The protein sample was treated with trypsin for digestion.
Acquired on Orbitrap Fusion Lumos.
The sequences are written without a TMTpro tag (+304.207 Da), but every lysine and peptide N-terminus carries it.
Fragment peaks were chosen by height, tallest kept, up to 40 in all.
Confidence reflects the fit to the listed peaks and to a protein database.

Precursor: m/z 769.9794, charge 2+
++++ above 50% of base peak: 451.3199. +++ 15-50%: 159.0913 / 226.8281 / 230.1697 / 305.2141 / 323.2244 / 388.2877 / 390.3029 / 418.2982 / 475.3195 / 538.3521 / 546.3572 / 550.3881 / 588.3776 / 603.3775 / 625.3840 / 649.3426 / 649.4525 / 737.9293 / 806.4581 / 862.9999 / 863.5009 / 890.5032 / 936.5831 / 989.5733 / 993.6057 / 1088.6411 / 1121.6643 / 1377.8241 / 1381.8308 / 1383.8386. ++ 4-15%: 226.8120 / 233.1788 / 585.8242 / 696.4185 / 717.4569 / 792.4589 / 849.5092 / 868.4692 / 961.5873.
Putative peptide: IGAGPW[+3.9949]VVK (90%)
Error: -2.3 ppm
Peak identities: 451.3199 y(1) | 550.3881 y(2) | 649.4525 y(3) | 936.5831 y(5) | 993.6057 y(6) | 1121.6643 y(8) | 418.2982 b(1) | 475.3195 b(2) | 546.3572 b(3) | 603.3775 b(4) | 890.5032 b(6) | 989.5733 b(7) | 1088.6411 b(8) | 390.3029 a(1) | 159.0913 imm W | 305.2141 cleaved tag